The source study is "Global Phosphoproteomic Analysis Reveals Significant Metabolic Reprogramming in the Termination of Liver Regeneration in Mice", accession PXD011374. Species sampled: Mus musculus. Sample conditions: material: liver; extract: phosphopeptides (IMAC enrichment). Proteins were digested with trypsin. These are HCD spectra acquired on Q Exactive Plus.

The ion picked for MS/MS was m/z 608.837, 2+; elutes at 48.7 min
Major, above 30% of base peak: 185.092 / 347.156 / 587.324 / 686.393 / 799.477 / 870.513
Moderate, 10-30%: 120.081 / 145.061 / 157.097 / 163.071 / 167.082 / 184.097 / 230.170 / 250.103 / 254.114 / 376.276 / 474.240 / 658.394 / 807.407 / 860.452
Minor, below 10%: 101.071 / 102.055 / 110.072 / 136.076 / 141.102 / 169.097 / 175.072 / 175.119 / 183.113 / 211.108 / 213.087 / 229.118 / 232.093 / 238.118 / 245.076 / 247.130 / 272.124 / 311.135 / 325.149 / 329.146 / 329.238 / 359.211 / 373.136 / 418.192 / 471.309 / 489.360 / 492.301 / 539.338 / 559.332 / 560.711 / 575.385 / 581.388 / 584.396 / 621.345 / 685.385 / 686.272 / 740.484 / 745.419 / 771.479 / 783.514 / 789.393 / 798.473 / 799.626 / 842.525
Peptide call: [+229.1629]-EDLVLAPSSG
Certainty: secure
Competing matches: none found
Mods: a TMT 6/10/11-plex tag on the N-terminus | Formula: C50[13C]4H90N11[15N]O19 | Cleavages seen: 8 of 9 | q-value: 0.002 | Taxon: Mus musculus | Measured neutral mass: 1215.659 Da
Marked peaks: 163.071 y2 +SG, 250.103 y3 +S, 347.156 y4 +P, 418.192 y5 +A, 359.211 b1 +[+229.1629]-E, 474.240 b2 +D, 587.324 b3 +L, 686.393 b4 +V, 799.477 b5 +L, 870.513 b6 +A, 145.061 y2-H2O, 232.093 y3-H2O, 329.146 y4-H2O, 559.332 a3, 658.394 a4, 771.479 a5, 141.102 AP-CO internal, 157.097 PS-CO internal, 167.082 PS-H2O internal, 169.097 AP internal, 175.072 SS internal, 185.092 PS internal, 229.118 DL internal, 254.114 PSS-H2O internal, 272.124 PSS internal, 102.055 immonium E, 230.170 cleaved tag